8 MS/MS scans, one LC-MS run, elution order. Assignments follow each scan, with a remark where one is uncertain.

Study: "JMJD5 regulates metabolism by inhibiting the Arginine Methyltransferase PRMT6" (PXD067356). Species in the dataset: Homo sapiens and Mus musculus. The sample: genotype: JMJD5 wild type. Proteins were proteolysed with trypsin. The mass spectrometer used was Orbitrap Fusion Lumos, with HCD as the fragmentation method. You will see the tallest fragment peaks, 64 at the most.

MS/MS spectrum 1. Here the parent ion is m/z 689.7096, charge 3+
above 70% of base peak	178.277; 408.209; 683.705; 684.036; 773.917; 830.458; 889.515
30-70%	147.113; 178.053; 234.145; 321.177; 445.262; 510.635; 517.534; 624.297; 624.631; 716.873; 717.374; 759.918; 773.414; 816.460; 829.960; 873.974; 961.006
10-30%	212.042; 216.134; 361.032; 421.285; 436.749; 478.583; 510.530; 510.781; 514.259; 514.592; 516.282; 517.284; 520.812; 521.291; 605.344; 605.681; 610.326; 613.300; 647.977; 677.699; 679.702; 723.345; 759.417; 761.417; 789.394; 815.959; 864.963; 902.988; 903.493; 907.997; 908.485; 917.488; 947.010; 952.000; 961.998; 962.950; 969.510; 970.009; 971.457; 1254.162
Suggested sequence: HDRVVPQSRASAQIISSSK picked at isotope +1 (0.90)
Bonds covered: 7 of 18
Order not shown by the fragments: H1-D2, R3-Q13
Peak labels: 684.036 (precursor-NH3(3+)+i), 773.917 (b14(2+)+i), 830.458 (b15(2+)+i), 683.705 (precursor-NH3(3+)), 408.209 (y4), 717.374 (b13(2+)+i), 234.145 (y2), 773.414 (b14(2+)), 716.873 (b13(2+)), 321.177 (y3), 147.113 (y1), 829.960 (b15(2+)), 952.000 (b18-NH3(2+)), 605.681 (y17(3+)+i), 605.344 (y17(3+)), 864.963 (b16-NH3(2+)), 521.291 (y5), 216.134 (y2-H2O)

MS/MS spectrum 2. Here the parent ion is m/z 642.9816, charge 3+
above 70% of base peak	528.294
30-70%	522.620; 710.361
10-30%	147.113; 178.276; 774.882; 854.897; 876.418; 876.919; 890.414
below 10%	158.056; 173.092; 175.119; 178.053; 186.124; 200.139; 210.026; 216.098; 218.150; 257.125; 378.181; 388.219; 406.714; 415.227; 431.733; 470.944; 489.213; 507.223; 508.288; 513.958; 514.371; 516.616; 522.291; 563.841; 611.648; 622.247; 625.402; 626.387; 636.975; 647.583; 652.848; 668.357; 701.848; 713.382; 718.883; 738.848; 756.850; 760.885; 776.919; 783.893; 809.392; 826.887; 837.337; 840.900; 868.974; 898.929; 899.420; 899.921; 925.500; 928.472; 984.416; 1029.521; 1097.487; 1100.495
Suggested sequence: SGIRQMRLFSQDEC(cam)AK picked at isotope +1 (0.99)
Bonds covered: 9 of 15
Order not shown by the fragments: S1-R4, Q5-R7, S10-Q11
Peak labels: 710.361 (b12(2+)), 774.882 (b13(2+)), 854.897 (b14(2+)), 890.414 (b15(2+)), 147.113 (y1), 507.223 (y4), 378.181 (y3), 218.150 (y2), 652.848 (b11(2+)), 925.500 (b8-NH3), 636.975 (precursor-NH3(3+)), 415.227 (b7(2+)), 200.139 (y2-H2O), 622.247 (y5), 489.213 (y4-H2O), 406.714 (b7-NH3(2+)), 837.337 (y7), 756.850 (y12(2+)), 984.416 (y8), 1097.487 (y9), 701.848 (b12-NH3(2+))

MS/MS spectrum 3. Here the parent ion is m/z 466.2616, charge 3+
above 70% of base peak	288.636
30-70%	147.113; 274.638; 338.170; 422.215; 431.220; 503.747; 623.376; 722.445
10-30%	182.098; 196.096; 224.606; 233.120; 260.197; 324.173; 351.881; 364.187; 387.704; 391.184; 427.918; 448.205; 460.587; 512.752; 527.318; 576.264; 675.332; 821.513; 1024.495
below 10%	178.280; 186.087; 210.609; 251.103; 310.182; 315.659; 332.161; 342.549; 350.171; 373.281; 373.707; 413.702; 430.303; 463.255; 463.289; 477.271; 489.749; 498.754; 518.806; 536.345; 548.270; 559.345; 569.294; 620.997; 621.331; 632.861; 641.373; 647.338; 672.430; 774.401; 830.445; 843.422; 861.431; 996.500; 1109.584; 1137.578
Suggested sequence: RN(-nh3)HGQVVSYLLK (0.70)
Peak labels: 288.636 (b5(2+)), 422.215 (b8-H2O(2+)), 722.445 (y6), 338.170 (b6(2+)), 623.376 (y5), 431.220 (b8(2+)), 503.747 (b9-H2O(2+)), 147.113 (y1), 821.513 (y7), 576.264 (b5), 260.197 (y2), 448.205 (b4), 391.184 (b3), 1024.495 (b9), 196.096 (b3(2+)), 387.704 (b7(2+)), 460.587 (precursor-NH3(3+)), 675.332 (b6), 364.187 (int SYL), 224.606 (b4(2+)), 512.752 (b9(2+)), 373.281 (y3), 1137.578 (b10), 843.422 (b8-H2O), 861.431 (b8), 536.345 (y4), 251.103 (int SY), 647.338 (a6), 463.255 (int VSYL), 332.161 (int VSY-H2O), 996.500 (a9), 774.401 (b7), 548.270 (a5), 350.171 (int VSY), 186.087 (int GQ), 569.294 (b10(2+)), 1109.584 (a10), 477.271 (int SYLL)

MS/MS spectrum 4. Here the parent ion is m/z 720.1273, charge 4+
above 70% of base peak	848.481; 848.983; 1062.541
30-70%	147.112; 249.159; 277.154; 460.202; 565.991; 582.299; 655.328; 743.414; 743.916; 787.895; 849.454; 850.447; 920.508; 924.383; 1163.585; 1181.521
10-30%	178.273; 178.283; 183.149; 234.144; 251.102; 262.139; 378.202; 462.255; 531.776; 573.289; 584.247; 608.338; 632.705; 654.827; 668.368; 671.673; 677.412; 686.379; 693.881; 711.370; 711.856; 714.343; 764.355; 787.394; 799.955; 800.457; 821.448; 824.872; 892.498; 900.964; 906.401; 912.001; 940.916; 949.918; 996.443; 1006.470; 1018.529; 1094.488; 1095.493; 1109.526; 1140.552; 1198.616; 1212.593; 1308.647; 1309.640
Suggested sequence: DYERLSC(cam)IGSPIVSPRIVQLETESK picked at isotope +1 (0.90)
Bonds covered: 10 of 24
Order not shown by the fragments: D1-S6, S14-E23
Peak labels: 848.983 (y15(2+)+i), 848.481 (y15(2+)), 743.916 (y13(2+)+i), 924.383 (b7), 743.414 (y13(2+)), 920.508 (y17(2+)), 147.112 (y1), 1181.521 (b10), 565.991 (y15(3+)), 693.881 (y12(2+)), 800.457 (y14(2+)+i), 912.001 (y17-NH3(2+)), 799.955 (y14(2+)), 251.102 (a2), 234.144 (y2), 764.355 (b6), 1198.616 (b21-NH3(2+)), 1095.493 (b9+i), 1094.488 (b9)

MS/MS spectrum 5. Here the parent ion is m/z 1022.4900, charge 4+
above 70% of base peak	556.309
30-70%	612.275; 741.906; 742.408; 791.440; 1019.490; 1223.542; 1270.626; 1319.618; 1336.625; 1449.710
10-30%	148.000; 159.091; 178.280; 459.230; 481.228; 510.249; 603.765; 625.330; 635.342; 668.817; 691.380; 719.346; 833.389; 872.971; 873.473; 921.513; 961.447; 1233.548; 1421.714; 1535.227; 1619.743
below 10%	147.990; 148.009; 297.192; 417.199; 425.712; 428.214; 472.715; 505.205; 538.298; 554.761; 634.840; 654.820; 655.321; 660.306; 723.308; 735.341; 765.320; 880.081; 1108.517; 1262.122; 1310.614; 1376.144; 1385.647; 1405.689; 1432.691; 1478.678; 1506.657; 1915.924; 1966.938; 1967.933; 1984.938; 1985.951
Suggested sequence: TRGGSPYNQFDIIPGDTLGGHTGPAGDSWLPAKS(ph)PPTNK (0.90)
Bonds covered: 12 of 38
Order not shown by the fragments: T1-S5, P6-Y7, P14-D27, S28-L30, P31-K33, P35-K39
Peak labels: 556.309 (y5), 1223.542 (b11), 1449.710 (b13), 1019.490 (y9), 612.275 (b11(2+)), 1336.625 (b12), 1270.626 (y26-H3PO4(2+)), 1319.618 (y26(2+)), 921.513 (y9-H3PO4), 625.330 (y6-H3PO4), 510.249 (y9(2+)), 719.346 (b7), 459.230 (b5), 668.817 (b12(2+)), 481.228 (b9(2+)), 833.389 (b8), 961.447 (b9), 1421.714 (a13), 159.091 (W immonium), 603.765 (b11-NH3(2+)), 880.081 (y26(3+)), 538.298 (y5-H2O), 660.306 (b12-NH3(2+)), 417.199 (b8(2+)), 1915.924 (b18-NH3), 1108.517 (b10), 765.320 (int PYNQFD), 472.715 (b9-NH3(2+)), 723.308 (y6), 1405.689 (y12), 297.192 (int PAK), 554.761 (b10(2+)), 1984.938 (y38-NH3(2+)), 505.205 (int NQFD), 1310.614 (y26-H2O(2+)), 1432.691 (y28(2+))

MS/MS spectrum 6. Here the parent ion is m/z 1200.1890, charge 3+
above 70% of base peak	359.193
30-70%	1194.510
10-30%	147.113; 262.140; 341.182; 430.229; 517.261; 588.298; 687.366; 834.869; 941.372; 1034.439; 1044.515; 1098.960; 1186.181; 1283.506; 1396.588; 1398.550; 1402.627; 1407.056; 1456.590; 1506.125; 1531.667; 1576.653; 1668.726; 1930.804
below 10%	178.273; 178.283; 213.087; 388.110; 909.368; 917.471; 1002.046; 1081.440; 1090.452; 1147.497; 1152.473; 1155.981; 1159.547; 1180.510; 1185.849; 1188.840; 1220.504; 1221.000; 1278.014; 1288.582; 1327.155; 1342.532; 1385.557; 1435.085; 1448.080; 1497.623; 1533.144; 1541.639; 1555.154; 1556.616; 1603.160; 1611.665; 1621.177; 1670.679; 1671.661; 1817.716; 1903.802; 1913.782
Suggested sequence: (carb)-DNDFSYRPNMIC(cam)NFLHENEDEEVVASAPDK (0.25)
Peak labels: 359.193 (y3), 1194.510 (precursor-NH3(3+)), 588.298 (y6), 517.261 (y5), 1407.056 (b22(2+)), 1531.667 (y14), 834.869 (y15(2+)), 430.229 (y4), 1930.804 (b15), 1402.627 (y13), 1668.726 (y15), 1576.653 (b26-NH3(2+)), 1456.590 (b23(2+)), 941.372 (b7), 687.366 (y7), 1396.588 (b11), 341.182 (y3-H2O), 1398.550 (b22-NH3(2+)), 1034.439 (b16(2+)), 1506.125 (b24(2+)), 1044.515 (y10), 1283.506 (b10), 262.140 (y2), 147.113 (y1), 1098.960 (b17(2+)), 1497.623 (b24-NH3(2+)), 1533.144 (b25-NH3(2+)), 388.110 (b3), 1278.014 (b20(2+)), 1670.679 (b13), 213.087 (int PD), 1913.782 (b15-NH3), 1448.080 (b23-NH3(2+)), 1221.000 (b19(2+)+i), 1159.547 (y11), 909.368 (b14(2+)), 1147.497 (y29(3+)), 1288.582 (y12), 1817.716 (b14), 1152.473 (b9), 1611.665 (b27-H2O(2+)), 1541.639 (b25(2+)), 1556.616 (b12), 1342.532 (b21(2+)), 1155.981 (b18(2+)), 1090.452 (b17-NH3(2+)), 1220.504 (b19(2+))

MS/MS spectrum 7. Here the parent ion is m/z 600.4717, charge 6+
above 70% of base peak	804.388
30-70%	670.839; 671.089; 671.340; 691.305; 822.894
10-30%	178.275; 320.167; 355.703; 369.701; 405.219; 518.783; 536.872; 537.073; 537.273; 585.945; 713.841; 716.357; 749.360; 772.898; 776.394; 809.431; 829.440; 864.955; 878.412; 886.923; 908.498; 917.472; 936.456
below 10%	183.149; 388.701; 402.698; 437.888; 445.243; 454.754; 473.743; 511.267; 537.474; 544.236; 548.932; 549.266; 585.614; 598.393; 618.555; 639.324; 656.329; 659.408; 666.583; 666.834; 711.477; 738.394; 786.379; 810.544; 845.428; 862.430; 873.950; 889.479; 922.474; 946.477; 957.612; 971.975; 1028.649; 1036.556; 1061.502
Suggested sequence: EREEFLIPIYHQVAVQFADLHDTPGRMQEK picked at isotope +1 (0.90)
Bonds covered: 14 of 29
Order not shown by the fragments: E1-E4, P8-V13, L20-H21, P24-K30
Peak labels: 804.388 (b6), 691.305 (b5), 822.894 (y14(2+)), 917.472 (b7), 749.360 (y13(2+)), 886.923 (y15(2+)), 776.394 (a6), 713.841 (y12(2+)), 936.456 (y16(2+)), 878.412 (y15-NH3(2+)), 656.329 (y11(2+)), 971.975 (y17(2+)), 738.394 (int PIYHQV), 544.236 (b4), 437.888 (y11(3+)), 845.428 (y7), 946.477 (y8), 402.698 (b6(2+)), 639.324 (int PIYHQ), 889.479 (a7), 549.266 (y14(3+)+i), 511.267 (int PIYH), 473.743 (y8(2+)), 548.932 (y14(3+)), 1061.502 (y9), 786.379 (b6-H2O)

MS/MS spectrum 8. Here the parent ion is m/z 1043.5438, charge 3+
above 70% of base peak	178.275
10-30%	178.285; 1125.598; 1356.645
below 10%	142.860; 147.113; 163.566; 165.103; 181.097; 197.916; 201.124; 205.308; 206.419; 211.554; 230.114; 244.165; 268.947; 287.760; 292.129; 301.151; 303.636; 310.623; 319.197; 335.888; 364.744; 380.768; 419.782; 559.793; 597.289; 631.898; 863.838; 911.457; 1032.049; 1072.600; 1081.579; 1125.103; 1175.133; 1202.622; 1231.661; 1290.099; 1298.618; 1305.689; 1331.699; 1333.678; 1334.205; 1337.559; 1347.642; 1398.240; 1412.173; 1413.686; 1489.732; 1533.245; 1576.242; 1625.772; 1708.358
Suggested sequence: GLYQGFN(deam)VSVQGIIIYRAAYFGIYDTAK (0.35); alternatively GLYQGFNVSVQ(deam)GIIIYRAAYFGIYDTAK (0.05)
The site of the modification is ambiguous.
Peak labels (best match): 1125.598 (y20(2+)+i), 1125.103 (y20(2+)), 1334.205 (y24(2+)), 1032.049 (y18(2+)), 1347.642 (b13-NH3), 1081.579 (y19(2+)), 1305.689 (y23(2+)), 319.197 (y3), 1072.600 (y19-H2O(2+)), 1398.240 (y25(2+)), 147.113 (y1), 201.124 (y2-NH3), 597.289 (y5)